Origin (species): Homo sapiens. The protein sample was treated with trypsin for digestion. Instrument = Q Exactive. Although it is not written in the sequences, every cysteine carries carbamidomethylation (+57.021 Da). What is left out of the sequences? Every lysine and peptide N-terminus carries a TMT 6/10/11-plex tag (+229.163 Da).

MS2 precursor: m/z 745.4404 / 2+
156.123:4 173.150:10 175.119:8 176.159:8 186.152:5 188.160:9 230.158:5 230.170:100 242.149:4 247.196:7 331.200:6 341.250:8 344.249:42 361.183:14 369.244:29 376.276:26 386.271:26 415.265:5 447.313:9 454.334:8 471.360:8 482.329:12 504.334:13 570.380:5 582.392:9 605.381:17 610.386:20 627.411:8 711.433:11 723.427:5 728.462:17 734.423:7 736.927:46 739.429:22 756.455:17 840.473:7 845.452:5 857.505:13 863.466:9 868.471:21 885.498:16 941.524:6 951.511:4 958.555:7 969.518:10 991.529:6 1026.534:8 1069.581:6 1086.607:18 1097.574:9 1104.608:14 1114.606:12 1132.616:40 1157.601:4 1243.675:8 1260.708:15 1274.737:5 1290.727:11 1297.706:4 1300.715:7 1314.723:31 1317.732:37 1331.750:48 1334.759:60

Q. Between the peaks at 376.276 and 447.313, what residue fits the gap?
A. Gap 71.037: alanine (A), residue mass 71.037.

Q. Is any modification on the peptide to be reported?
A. No, there is none to report.

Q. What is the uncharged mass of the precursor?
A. The neutral mass is 1488.866 Da, from (m/z − 1.00728) × 2.

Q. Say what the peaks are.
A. tag ion 230.170 | p-NH3^2 736.927 | y1 376.276 | b1 386.271 | b4-NH3 739.429 | b5-NH3 868.471 | b3-NH3 610.386 | y8-H2O 1086.607 | y4 605.381 | a4 728.462 | b4 756.455 | b5 885.498 | y8 1104.608 | y3 504.334 | a5 857.505 | b8 1114.606 | b2-NH3 482.329 | b6-NH3 969.518 | y2 447.313 | b8-NH3 1097.574 | y6 863.466 | b7-NH3 1026.534 | b3 627.411 | a2 471.360 | y5 734.423 | y7 991.529 | y6-H2O 845.452

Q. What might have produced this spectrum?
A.
- RLQEETGAK (0.99)

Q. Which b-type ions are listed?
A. b1, b3, b4, b5 and b8.

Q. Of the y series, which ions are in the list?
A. y1, y2, y3, y4, y5, y6, y7 and y8.

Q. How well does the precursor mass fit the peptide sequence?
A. The m/z calculates to 745.4406, so the error is -0.2 ppm.

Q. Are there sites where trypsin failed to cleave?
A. The count is 1, after R1.